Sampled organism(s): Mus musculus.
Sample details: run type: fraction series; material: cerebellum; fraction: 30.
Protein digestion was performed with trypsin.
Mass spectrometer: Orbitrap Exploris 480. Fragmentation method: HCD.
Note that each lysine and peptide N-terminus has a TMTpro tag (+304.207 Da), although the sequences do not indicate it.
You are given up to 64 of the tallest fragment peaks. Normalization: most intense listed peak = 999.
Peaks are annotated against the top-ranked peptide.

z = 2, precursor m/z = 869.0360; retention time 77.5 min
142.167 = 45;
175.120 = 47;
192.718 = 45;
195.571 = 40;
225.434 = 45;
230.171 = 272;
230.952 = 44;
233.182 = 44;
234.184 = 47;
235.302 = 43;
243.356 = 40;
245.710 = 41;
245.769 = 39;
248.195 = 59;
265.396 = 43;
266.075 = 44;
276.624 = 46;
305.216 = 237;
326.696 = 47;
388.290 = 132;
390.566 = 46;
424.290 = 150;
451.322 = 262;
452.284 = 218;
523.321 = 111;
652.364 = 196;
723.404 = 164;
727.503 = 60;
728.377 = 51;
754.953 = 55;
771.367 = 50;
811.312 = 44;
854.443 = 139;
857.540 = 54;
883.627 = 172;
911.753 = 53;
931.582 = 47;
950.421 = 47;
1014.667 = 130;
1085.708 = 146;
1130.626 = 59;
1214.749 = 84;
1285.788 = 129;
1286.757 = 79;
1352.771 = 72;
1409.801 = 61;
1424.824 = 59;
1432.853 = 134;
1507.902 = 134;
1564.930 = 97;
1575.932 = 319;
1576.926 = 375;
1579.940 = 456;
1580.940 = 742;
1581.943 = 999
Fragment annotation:
451.322	y1 +K
883.627	y2 +K
1014.667	y3 +M
1085.708	y4 +A
1214.749	y5 +E
1285.788	y6 +A
452.284	b1 +F
523.321	b2 +A
652.364	b3 +E
723.404	b4 +A
854.443	b5 +M
1286.757	b6 +K
424.290	a1
305.216	cleaved tag
Best candidate: FAEAMKK
P(correct): 99%
Molecular formula: C61[13C]21H136N12[15N]6O19S
Monoisotopic mass: 1736.0476 Da
Precursor mass error: +5.6 ppm
Explained intensity: 30%
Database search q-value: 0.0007
Source protein: Succinate-semialdehyde dehydrogenase, mitochondrial (Aldh5a1, Q8BWF0)
Position in protein: 348-354
Taxon: Mus musculus
Order not fixed by the main ion series: none